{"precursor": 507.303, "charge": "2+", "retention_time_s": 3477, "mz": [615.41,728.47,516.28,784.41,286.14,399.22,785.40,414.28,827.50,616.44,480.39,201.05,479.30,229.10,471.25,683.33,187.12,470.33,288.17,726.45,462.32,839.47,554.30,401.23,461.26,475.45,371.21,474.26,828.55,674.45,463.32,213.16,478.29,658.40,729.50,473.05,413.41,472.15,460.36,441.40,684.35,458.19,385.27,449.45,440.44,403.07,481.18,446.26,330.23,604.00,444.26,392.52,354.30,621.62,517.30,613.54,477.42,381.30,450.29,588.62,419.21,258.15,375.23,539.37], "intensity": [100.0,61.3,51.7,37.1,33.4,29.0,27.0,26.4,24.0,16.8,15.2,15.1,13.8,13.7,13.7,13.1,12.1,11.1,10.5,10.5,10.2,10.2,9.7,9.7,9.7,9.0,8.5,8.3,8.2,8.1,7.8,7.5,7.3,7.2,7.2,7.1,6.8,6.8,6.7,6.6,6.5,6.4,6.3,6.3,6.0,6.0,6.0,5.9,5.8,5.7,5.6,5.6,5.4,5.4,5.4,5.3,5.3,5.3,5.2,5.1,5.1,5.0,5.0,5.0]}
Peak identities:
- y2, 288.17
- y3, 401.23
- y4, 516.28
- y5, 615.41
- y6, 728.47
- y7, 827.50
- y7++, 414.28
- b2, 187.12
- b3, 286.14
- b4, 399.22
- b7, 726.45
- b8, 839.47
- b4-H2O, 381.30
- a3, 258.15
- a4, 371.21
- y4 13C, 517.30
- y5 13C, 616.44
- y6 13C, 729.50
- y7 13C, 828.55
Interpretation: GEVIVDLLR
Conf.: near certain, 99%
Alternative assignments: n/a
Molecular formula: C45H80N12O14 | Calculated mass: 1012.5917 Da | Cleavages seen: 7 of 8 | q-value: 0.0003 | Precursor neutral mass: 1012.591 Da | Residues the ladder does not order: G1-E2

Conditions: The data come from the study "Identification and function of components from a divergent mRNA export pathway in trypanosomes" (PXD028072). organism=Trypanosoma cruzi Dm28c. The sample: strain: Dm28c; genotype: wild type. The peptides result from digestion with trypsin. Data acquired on LTQ Orbitrap XL ETD. The fragment scans are low resolution (about ±0.5 m/z).